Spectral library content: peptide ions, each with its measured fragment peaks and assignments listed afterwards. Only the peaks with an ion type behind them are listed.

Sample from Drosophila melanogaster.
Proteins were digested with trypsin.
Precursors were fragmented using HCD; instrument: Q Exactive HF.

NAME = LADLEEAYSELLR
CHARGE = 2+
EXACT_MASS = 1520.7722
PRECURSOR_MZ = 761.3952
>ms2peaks
(136.076 136) [immonium Y]
(157.134 233) [a2]
(175.119 151) [y1]
(185.129 240) [b2]
(201.124 141) [internal-DL-CO]
(229.118 102) [internal-DL]
(243.135 108) [internal-LE]
(288.206 71) [y2]
(300.156 707) [b3]
(358.162 76) [internal-DLE]
(429.200 110) [internal-ADLE]
(530.335 72) [y4]
(617.361 265) [y5]
(780.426 588) [y6]
(851.469 659) [y7]
(963.490 71) [y8-NH3]
(980.508 784) [y8]
(1091.532 112) [y9-H2O]
(1109.556 1000) [y9]
(1222.625 269) [y10]
(1337.664 438) [y11]
(1408.695 87) [y12]
$$$$
Probability correct: 0.99

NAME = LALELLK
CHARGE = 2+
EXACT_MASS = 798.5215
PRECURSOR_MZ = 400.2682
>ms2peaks
(84.081 67) [immonium K-NH3]
(86.097 1000) [immonium L/I]
(129.102 51) [y1-H2O]
(130.086 45) [y1-NH3]
(147.113 87) [y1]
(157.134 242) [a2]
(185.129 140) [b2]
(243.135 84) [internal-LE]
(260.198 116) [y2]
(314.172 57) [internal-ALE]
(356.219 104) [internal-LEL]
(373.281 67) [y3]
(427.257 69) [b4]
(502.326 61) [y4]
(615.411 131) [y5]
(686.449 109) [y6]
$$$$
Probability correct: 0.98

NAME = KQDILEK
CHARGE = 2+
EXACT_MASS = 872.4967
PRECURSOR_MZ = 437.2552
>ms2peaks
(84.045 162) [immonium E-H2O]
(84.082 1000) [immonium K-NH3]
(86.097 840) [immonium L/I]
(101.071 104) [immonium Q]
(102.056 134) [immonium E]
(129.103 760) [y1-H2O]
(130.087 337) [y1-NH3]
(147.113 433) [y1]
(240.135 125) [b2-NH3]
(258.144 227) [y2-H2O]
(357.177 103) [internal-QDI]
(389.239 145) [y3]
(428.744 209) [precursor-NH3^2]
(617.356 134) [y5]
(745.410 176) [y6]
$$$$
Probability correct: 0.98

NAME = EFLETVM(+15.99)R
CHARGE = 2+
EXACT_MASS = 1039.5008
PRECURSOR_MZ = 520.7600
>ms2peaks
(72.081 113) [immonium V]
(86.097 1000) [immonium L/I]
(102.055 125) [a1]
(120.081 162) [immonium F]
(249.123 516) [a2]
(259.106 132) [b2-H2O]
(277.119 203) [b2]
(322.159 157) [y2]
(421.224 163) [y3]
(458.273 265) [y4-CH4SO]
(587.314 296) [y5-CH4SO]
(651.313 412) [y5]
(700.402 337) [y6-CH4SO]
(764.396 219) [y6]
$$$$
Probability correct: 0.98

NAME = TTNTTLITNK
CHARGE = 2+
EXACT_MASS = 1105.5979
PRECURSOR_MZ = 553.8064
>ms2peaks
(86.097 400) [immonium L/I]
(87.056 437) [immonium N]
(129.103 691) [y1-H2O]
(130.087 681) [y1-NH3]
(147.113 250) [y1]
(175.107 770) [a2]
(185.092 110) [b2-H2O]
(203.103 660) [b2]
(216.098 276) [internal-TN]
(244.131 135) [y2-NH3]
(261.157 180) [y2]
(362.204 647) [y3]
(475.290 373) [y4]
(588.374 372) [y5]
(689.426 437) [y6]
(887.491 224) [y8-NH3]
(904.514 1000) [y8]
$$$$
Probability correct: 0.99